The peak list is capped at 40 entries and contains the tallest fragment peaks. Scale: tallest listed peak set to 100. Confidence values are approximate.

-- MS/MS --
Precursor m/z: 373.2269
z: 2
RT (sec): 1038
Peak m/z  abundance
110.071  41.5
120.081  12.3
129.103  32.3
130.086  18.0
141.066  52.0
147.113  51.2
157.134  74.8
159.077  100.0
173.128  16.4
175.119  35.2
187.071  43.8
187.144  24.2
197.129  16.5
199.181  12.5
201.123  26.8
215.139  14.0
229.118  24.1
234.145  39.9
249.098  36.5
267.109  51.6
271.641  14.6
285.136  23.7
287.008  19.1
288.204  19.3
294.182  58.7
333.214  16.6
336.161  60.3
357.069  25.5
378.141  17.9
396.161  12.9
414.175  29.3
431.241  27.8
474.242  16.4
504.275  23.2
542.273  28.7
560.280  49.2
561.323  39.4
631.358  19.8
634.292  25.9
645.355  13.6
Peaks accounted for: 147.113 [y1]; 234.145 [y2]; 333.214 [y3]; 561.323 [y5]; 129.103 [y1-H2O]; 130.086 [y1-NH3]; 215.139 [y4-NH3^2]; 157.134 [a2]
Candidate: IADLVSK 90%
Elemental formula: C33H60N8O11 | Precursor error: +1.5 ppm | Intensity explained: 23% | Source protein: General transcription and DNA repair factor IIH helicase subunit XPD (ERCC2, A6QLJ0) | Residues: 217-223 | Residues the ladder does not order: I1-A2, D3-L4

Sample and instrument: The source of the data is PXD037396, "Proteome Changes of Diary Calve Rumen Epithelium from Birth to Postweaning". Sample species: Bos taurus. Conditions of this sample: strain: Holstein; material: rumen epithelium. The protein sample was treated with trypsin for digestion. The measurements used Q Exactive HF as the mass spectrometer and HCD for fragmentation.